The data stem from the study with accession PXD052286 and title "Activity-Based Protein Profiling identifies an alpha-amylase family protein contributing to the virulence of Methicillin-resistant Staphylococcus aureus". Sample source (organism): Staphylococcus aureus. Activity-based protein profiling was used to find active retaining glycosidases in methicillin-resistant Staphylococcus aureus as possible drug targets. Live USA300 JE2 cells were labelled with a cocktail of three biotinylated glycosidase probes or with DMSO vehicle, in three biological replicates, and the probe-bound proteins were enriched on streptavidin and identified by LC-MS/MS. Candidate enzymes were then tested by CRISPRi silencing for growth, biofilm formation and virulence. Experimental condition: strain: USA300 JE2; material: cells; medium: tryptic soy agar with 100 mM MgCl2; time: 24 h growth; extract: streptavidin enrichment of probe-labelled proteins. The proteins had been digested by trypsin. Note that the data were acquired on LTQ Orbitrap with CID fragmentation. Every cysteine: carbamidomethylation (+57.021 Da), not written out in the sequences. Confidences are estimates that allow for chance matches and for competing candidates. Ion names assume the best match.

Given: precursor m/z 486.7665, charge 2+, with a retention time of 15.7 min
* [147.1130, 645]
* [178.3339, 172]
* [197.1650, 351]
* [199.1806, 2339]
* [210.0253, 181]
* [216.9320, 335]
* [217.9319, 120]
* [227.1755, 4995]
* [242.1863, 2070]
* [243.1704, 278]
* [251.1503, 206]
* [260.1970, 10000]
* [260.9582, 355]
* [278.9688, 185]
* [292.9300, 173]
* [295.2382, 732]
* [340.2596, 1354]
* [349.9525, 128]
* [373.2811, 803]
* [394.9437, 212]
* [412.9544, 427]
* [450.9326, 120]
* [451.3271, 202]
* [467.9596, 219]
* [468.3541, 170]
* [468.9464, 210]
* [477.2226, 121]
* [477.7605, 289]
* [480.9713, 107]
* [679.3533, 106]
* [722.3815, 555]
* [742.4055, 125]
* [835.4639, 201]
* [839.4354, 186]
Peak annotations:
147.1130: y1
722.3815: y6
835.4639: y7
251.1503: b2
679.3533: b6
477.7605: parent-H2O++
Ranking:
  HLSNINFK (very likely)
Precursor error: -0.4 ppm | Matched intensity: 7% | Backbone bonds with an ion: 4 of 7 | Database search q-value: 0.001 | Measured neutral mass: 971.518 Da